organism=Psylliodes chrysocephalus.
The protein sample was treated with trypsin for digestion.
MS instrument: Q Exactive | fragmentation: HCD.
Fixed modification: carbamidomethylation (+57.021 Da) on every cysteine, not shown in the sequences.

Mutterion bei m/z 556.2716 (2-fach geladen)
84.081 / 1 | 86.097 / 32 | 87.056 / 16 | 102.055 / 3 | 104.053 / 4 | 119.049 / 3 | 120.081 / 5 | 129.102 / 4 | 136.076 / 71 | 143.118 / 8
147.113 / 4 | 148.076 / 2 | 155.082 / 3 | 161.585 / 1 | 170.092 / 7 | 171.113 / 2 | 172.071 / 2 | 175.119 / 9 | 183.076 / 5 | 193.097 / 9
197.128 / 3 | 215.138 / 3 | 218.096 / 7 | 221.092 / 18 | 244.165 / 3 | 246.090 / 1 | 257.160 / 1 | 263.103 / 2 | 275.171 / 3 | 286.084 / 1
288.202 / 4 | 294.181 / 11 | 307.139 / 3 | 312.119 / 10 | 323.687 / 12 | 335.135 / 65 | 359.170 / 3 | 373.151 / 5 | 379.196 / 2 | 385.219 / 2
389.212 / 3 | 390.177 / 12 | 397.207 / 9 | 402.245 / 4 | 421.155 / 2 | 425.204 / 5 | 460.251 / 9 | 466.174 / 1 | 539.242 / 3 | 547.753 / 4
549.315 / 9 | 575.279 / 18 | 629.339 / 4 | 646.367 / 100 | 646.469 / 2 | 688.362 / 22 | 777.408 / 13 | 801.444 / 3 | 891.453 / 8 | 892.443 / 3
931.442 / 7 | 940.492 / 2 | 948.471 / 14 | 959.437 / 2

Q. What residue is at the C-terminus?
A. Arginine, symbol R.

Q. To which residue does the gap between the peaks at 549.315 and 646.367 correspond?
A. The separation is 97.052, consistent with proline (P) at residue mass 97.053.

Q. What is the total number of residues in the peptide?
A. It has 9 residues.

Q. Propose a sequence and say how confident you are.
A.
- YGNMPFNLR 0.99

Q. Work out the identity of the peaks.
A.
86.097 → immonium L/I
87.056 → immonium N
104.053 → immonium M
120.081 → immonium F
136.076 → immonium Y
172.071 → int. GN
175.119 → y_1
193.097 → a_2
218.096 → int. NM-CO
221.092 → b_2
246.090 → int. NM
288.202 → y_2
307.139 → a_3
323.687 → y_5^2
335.135 → b_3
359.170 → int. PFN
385.219 → y_3-NH3
402.245 → y_3
466.174 → b_4
547.753 → p-NH3^2
549.315 → y_4
629.339 → y_5-NH3
646.367 → y_5
777.408 → y_6
891.453 → y_7
931.442 → y_8-NH3
948.471 → y_8

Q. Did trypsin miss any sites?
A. Count: 0.